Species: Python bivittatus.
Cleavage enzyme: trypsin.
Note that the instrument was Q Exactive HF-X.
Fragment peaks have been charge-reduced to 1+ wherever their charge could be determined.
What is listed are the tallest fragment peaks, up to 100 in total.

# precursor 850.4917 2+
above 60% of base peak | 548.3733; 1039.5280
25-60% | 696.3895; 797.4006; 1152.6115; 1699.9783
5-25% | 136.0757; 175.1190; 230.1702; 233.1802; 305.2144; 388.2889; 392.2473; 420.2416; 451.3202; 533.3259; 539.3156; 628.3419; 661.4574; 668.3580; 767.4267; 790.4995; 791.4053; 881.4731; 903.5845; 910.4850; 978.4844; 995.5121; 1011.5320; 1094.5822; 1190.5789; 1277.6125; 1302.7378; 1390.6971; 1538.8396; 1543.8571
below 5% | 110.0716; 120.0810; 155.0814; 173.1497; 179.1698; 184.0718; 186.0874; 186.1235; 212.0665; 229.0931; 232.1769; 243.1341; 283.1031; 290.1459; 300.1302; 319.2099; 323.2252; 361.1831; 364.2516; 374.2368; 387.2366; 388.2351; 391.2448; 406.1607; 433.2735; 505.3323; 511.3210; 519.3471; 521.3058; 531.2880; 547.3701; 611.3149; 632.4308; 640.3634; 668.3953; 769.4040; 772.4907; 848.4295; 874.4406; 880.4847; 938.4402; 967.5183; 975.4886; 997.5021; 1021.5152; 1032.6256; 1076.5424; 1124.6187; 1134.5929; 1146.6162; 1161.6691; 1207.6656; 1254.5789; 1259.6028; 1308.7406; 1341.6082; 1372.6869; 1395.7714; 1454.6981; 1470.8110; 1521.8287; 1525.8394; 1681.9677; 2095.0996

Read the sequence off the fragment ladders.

Precursor m/z 850.4917 at 2+ works out to 1698.969 Da neutral mass.

y-ion series, C-terminus onward, starting at 19.018 (water plus a proton):
y1 451.3202: +432.3024 = K(+304.21)
y2 548.3733: +97.0531 = P
y3 661.4574: +113.0841 = L/I
y4 790.4995: +129.0421 = E
y5 903.5845: +113.0850 = L/I
y6 1032.6256: +129.0411 = E
y7 1161.6691: +129.0435 = E
y8 1308.7406: +147.0715 = F
Remaining mass between the last y ion and MH+: 391.24 = S with the terminal +304.21

In the b series, reading runs from the N-terminus and begins at a proton (1.007):
b1 392.2473: +391.2400 = S with the terminal +304.21
b2 539.3156: +147.0683 = F
b3 668.3580: +129.0424 = E
b4 797.4006: +129.0426 = E
b5 910.4850: +113.0844 = L/I
b6 1039.5280: +129.0430 = E
b7 1152.6115: +113.0835 = L/I
Last b -> MH+ - H2O (whole peptide): 529.35 = possibly K(+304.21) + P (order not shown)

This spectrum was matched to (tmtpro)-SFEELELPK(tmtpro), which has a computed mass of 1698.969 Da. Telling L from I takes more than these masses.

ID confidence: very high
Fragment assignments: y2 = 548.3733 | b6 = 1039.5280 | prec = 1699.9783 | b7 = 1152.6115 | b4 = 797.4006 | b5 = 910.4850 | b1 = 392.2473 | y3 = 661.4574 | y1 = 451.3202 | intact tag = 305.2144 | b3 = 668.3580 | b2 = 539.3156 | y4 = 790.4995 | a6 = 1011.5320 | y5 = 903.5845 | a4 = 769.4040 | a7 = 1124.6187 | a2 = 511.3210 | y6 = 1032.6256 | a3 = 640.3634 | a1 = 364.2516 | Imm-F = 120.0810 | y4-H2O = 772.4907 | y8 = 1308.7406 | int. FEE = 406.1607 | y4-NH3++ = 387.2366 | b6-H2O = 1021.5152 | b7-H2O = 1134.5929 | y7 = 1161.6691 | int. EL = 243.1341 | b2-H2O = 521.3058